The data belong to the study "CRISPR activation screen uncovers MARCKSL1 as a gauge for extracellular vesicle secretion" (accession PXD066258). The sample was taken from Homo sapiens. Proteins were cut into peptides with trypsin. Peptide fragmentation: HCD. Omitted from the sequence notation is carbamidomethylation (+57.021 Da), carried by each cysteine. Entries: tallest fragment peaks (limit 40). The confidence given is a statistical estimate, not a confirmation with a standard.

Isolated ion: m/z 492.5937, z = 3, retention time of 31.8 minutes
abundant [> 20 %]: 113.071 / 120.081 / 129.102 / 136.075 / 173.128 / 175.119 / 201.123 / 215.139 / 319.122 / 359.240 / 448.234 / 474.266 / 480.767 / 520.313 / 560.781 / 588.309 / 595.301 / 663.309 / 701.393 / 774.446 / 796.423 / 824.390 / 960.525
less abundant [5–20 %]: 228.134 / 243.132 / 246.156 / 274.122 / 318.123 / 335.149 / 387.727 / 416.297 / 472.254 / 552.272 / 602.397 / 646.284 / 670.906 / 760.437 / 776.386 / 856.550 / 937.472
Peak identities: 175.119: y1; 215.139: a2; 243.132: b2; 387.727: y7 2+; 416.297: y3; 472.254: y8-NH3 2+; 480.767: y8 2+; 552.272: y9-NH3 2+; 560.781: y9 2+; 602.397: y5; 774.446: y7; 960.525: y8
Sequences that fit:
1. ELICWGDSVKLR - almost certain, 99%
Modified residues: only the fixed ones; Formula: C65H106N18O19S; Calculated mass: 1474.7602 Da; Cleavages seen: 7 of 11; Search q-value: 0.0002; Source protein: Glycogen debranching enzyme (AGL, P35573); Protein positions: 483-494; Protein's organism: Homo sapiens; Order not shown by the fragments: E1-L2, G6-D7, S8-V9, K10-L11